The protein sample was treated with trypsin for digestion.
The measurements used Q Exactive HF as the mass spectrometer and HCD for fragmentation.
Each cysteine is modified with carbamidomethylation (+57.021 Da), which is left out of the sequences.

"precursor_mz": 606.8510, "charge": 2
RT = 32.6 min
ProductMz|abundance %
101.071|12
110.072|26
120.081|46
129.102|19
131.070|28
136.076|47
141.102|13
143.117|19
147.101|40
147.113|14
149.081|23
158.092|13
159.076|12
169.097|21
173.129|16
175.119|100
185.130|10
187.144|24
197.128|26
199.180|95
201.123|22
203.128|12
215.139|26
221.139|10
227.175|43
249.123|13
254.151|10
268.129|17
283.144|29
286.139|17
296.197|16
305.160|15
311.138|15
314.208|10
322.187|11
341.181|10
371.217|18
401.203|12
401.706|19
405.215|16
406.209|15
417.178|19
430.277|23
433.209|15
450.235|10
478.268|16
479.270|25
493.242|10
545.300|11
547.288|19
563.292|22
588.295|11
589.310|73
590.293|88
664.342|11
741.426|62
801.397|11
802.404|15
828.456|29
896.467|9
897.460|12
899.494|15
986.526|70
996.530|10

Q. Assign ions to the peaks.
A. 158.09 = y1-NH3, 175.12 = y1, 199.18 = a2, 227.18 = b2, 286.14 = VDA internal, 296.20 = b3-H2O, 314.21 = b3, 371.22 = y7++, 430.28 = y4, 545.30 = y5, 741.43 = y7, 828.46 = y8, 899.49 = y9, 986.53 = y10

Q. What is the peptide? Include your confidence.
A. LLSASPVDAAIR
Match probability: 0.99

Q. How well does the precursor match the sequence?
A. Theory gives m/z 606.8510; the error is then 0.0 ppm.

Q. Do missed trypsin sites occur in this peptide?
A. Zero.